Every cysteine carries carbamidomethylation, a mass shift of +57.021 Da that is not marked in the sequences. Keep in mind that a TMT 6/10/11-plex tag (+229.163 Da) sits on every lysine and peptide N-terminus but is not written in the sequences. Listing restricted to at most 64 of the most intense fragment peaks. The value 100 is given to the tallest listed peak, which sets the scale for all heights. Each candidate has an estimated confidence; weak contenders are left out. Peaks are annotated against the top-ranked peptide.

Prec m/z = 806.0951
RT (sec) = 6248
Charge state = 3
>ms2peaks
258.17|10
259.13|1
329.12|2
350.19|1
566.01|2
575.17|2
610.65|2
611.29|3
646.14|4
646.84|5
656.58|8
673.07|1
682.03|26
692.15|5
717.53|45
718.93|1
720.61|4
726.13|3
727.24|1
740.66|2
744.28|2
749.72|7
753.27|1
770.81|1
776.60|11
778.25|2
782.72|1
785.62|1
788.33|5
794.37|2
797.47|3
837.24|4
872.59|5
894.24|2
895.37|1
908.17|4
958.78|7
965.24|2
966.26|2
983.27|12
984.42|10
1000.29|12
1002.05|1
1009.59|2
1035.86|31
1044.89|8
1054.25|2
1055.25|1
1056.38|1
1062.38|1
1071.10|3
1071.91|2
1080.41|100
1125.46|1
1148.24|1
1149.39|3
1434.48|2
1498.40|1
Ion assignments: 1080.41 = b22^2; 717.53 = b13^2; 1035.86 = b21-H2O^2; 682.03 = b12^2; 983.27 = y12; 1000.29 = b20-H2O^2 or b20-NH3^2; 258.17 = y3; 872.59 = b17^2; 646.14 = b11^2; 908.17 = b18^2; 1149.39 = b9; 726.13 = y9-H2O; 1071.10 = b22-H2O^2; 744.28 = y9; 329.12 = y4; 575.17 = b9^2; 610.65 = b10^2; 1125.46 = y14; 727.24 = y9-H2O+i
Hits:
  AFLADPSAFAAAAPAAAATTAAPAA [highly likely, 90%]
PTMs: only the fixed ones
Molecular formula: C107[13C]4H171N26[15N]O33
Mass error: -0.1 ppm
Bond coverage: 10 of 24
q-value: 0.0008
Source protein: Large ribosomal subunit protein uL10 (Rplp0, P14869)
Peptide ends: one end was not made by the enzyme
Residues whose order the peaks leave open: A1-F9, P14-A16, T19-A21, P23-A25

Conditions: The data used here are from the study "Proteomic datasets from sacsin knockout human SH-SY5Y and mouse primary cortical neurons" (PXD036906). The sample was sourced from Mus musculus. The proteins had been digested by trypsin. For these spectra the fragmentation method was CID. Fragment masses are of low resolution, good to about 0.5 m/z.